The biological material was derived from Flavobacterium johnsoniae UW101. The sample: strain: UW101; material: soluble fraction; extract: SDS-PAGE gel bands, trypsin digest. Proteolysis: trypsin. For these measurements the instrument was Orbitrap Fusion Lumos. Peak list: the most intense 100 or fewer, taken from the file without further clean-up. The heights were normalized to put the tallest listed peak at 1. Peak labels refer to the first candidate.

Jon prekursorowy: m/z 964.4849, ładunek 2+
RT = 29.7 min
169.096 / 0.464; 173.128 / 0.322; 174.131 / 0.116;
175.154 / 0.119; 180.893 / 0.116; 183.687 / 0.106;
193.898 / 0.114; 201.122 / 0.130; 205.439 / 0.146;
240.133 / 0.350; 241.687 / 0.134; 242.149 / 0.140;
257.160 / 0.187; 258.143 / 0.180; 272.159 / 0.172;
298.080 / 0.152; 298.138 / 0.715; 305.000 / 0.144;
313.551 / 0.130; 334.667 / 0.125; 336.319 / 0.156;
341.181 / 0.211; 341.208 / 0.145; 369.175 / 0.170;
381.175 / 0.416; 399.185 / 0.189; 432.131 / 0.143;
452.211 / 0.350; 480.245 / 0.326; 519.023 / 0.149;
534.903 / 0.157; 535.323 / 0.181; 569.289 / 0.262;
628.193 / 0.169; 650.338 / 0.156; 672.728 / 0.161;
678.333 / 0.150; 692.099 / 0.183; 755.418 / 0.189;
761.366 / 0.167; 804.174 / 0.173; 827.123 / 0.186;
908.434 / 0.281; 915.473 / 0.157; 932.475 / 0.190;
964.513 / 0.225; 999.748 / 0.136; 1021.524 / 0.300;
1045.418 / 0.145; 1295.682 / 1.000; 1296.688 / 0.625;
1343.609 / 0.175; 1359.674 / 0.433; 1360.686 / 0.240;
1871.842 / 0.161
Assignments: 535.323 y4, 1359.674 y10, 169.096 b2, 240.133 b3, 369.175 b4, 569.289 b6, 257.160 y2-H2O, 258.143 y2-NH3, 755.418 y6-CH4SO, 1295.682 y10-CH4SO, 452.211 b5-H2O, 341.181 a4, 298.138 int. PAE, 399.185 int. PAET, 678.333 int. PKEWH, 1296.688 y10-CH4SO 13C, 1360.686 y10 13C
Matches: {"APAETVPKEWHM[Oxidation]FLQK": "90%"}
Chemical formula: C89H134N22O24S
Monoisotopic mass: 1926.9662 Da
Precursor error: -5.7 ppm
Share of listed intensity explained: 47%
Backbone bonds with an ion: 5 of 15
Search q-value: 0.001
Source protein: DEAD/DEAH box helicase domain protein (Fjoh_3576, A5FDX5)
Protein positions: 264-279
Observed mass: 1926.955 Da
Order not shown by the fragments: A1-P2, T5-V6, P7-M12, F13-K16